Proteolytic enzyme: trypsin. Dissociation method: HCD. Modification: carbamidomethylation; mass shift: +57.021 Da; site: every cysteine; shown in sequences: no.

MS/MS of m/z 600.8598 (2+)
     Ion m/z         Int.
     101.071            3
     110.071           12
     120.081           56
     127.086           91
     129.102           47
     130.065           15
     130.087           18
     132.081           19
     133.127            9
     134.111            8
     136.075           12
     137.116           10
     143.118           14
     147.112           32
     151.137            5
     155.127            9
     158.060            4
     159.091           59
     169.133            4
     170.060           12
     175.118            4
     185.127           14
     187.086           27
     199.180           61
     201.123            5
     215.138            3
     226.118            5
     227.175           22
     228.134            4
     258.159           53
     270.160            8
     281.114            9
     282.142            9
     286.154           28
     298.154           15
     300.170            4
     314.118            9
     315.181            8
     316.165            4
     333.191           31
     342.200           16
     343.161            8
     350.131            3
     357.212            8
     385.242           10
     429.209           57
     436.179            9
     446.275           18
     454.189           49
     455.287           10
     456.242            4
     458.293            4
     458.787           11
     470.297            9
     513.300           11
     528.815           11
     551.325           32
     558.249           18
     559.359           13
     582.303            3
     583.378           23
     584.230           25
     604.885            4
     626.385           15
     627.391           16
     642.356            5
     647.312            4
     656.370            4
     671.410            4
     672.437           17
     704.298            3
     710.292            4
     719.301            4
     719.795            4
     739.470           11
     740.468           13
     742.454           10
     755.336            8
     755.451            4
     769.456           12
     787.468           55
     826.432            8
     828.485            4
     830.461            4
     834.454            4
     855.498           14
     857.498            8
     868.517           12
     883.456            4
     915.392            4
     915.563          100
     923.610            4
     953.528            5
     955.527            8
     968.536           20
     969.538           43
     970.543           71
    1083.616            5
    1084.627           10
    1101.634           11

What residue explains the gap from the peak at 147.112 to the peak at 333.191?
The gap is 186.079, which matches tryptophan (W), residue mass 186.079.

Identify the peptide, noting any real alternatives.
VWKDLLLWK (confidence 99%)

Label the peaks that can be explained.
y7 (915.563) | imm W (159.091) | y6 (787.468) | a2 (258.159) | y1-H2O (129.102) | y8²⁺ (551.325) | y1 (147.112) | y2 (333.191) | b2 (286.154) | y3 (446.275) | y1-NH3 (130.087) | y5 (672.437) | int DLL (342.200) | y4 (559.359) | y6-H2O (769.456) | b7 (868.517) | y8 (1101.634) | int DLLL (455.287) | y8-NH3 (1084.627) | int KDLL (470.297) | int KDL (357.212) | y2-H2O (315.181) | b5 (642.356) | y2-NH3 (316.165) | b6 (755.451)

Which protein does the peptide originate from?
2-methoxy-6-polyprenyl-1,4-benzoquinol methylase, mitochondrial (COQ5, Q5HYK3), residues 93 to 101.

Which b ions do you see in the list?
b2, b5, b6 and b7.

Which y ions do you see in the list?
y1, y2, y3, y4, y5, y6, y7 and y8.

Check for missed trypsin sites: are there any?
1; cleavage was missed after K3.